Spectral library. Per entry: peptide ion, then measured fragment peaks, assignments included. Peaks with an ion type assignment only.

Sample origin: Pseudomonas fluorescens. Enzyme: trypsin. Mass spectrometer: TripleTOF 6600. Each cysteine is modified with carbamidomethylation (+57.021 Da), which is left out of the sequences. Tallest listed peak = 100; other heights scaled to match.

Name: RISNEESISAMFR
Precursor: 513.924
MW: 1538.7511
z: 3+
#mass	intensity	assignment
929.469	4	b8
911.462	2	b8-H2O
816.385	33	b7
811.414	21	y7
798.377	17	b7-H2O
788.396	4	a7
729.356	18	b6
724.386	9	y6
701.362	1	a6
611.297	100	y5
600.312	19	b5
572.314	1	a5
524.265	22	y4
508.751	2	b9++
507.928	3	precursor-H2O+++
471.270	4	b4
465.241	2	b8++
453.227	8	y3
399.693	1	b7-H2O++
322.189	2	y2
175.122	2	y1
102.055	3	imm E
86.096	11	imm L/I
Certainty: 99%

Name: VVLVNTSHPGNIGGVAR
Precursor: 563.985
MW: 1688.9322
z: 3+
#mass	intensity	assignment
1689.944	100	precursor
1590.874	2	y16
1491.803	46	y15
1378.716	26	y14
1279.649	14	y13
1165.603	2	y12
1064.561	2	y11
977.519	2	y10
840.468	26	y9
743.411	2	y8
312.229	2	b3
171.150	5	a2
86.097	6	imm L/I
Certainty: 99%